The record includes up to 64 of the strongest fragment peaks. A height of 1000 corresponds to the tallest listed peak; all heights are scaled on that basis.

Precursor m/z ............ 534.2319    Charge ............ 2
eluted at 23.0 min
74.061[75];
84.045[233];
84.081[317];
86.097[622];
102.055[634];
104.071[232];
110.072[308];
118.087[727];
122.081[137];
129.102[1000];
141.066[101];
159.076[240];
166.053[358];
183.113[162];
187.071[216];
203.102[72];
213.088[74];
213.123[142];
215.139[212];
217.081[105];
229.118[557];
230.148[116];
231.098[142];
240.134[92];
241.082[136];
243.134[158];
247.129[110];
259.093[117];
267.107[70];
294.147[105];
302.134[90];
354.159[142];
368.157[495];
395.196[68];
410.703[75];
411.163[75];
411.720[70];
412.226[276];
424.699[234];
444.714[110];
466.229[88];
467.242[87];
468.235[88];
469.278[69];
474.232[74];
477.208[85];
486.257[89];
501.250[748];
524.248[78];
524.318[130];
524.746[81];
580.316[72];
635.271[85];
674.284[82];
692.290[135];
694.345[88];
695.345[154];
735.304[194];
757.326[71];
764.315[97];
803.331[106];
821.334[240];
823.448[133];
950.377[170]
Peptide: GEKM[Oxidation]TEEEV (confident)
Monoisotopic mass: 1066.4489 Da | Explained intensity: 31% | Cleavages seen: 4 of 8 | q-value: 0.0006 | Observed mass: 1066.449 Da | Order taken from the database: G1-E2, K3-E6
Fragment matches:
T immonium: 74.061
E-H2O immonium: 84.045
K-NH3 immonium: 84.081
E immonium: 102.055
y1: 118.087
a2: 159.076
b2: 187.071
y2-H2O: 229.118
y2: 247.129
b6-H2O: 674.284
b6: 692.290
b7-H2O: 803.331
b7: 821.334
b8: 950.377

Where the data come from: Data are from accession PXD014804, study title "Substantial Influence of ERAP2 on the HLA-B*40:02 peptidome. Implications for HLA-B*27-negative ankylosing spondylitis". The sample was taken from Homo sapiens. No protease was added before measurement. Acquired on Q Exactive with HCD.